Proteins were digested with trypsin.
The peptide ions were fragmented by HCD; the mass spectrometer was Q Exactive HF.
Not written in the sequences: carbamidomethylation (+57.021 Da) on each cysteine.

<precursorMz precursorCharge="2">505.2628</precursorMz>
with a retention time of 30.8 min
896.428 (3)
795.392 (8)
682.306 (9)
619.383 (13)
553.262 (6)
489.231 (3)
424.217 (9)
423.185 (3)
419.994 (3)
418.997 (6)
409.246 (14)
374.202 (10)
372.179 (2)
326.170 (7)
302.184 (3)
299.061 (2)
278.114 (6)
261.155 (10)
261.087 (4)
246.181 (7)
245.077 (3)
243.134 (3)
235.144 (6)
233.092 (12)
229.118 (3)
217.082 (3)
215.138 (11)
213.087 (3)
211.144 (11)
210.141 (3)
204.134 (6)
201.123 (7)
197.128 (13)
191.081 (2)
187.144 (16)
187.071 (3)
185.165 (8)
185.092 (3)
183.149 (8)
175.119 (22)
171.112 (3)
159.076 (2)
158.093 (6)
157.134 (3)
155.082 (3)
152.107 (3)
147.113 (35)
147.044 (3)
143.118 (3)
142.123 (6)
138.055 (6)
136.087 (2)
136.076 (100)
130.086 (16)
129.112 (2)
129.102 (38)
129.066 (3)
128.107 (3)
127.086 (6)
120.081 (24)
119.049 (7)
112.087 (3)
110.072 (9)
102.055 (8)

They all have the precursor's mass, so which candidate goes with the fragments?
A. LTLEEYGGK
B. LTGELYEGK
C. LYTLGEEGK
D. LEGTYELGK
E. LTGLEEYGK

Result: A, LTLEEYGGK. Looking at matched b and y ions, we get 9 for A, 5 for B, 3 for C, 4 for D and 5 for E.

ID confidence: 0.99
Ion assignments: 102.055: Imm-E; 129.102: y1-H2O; 130.086: y1-NH3; 136.076: Imm-Y; 147.113: y1; 187.144: a2; 197.128: b2-H2O; 204.134: y2; 215.138: b2; 243.134: int LE; 261.155: y3; 278.114: int YGG; 372.179: int LEE; 424.217: y4; 553.262: y5; 682.306: y6; 795.392: y7; 896.428: y8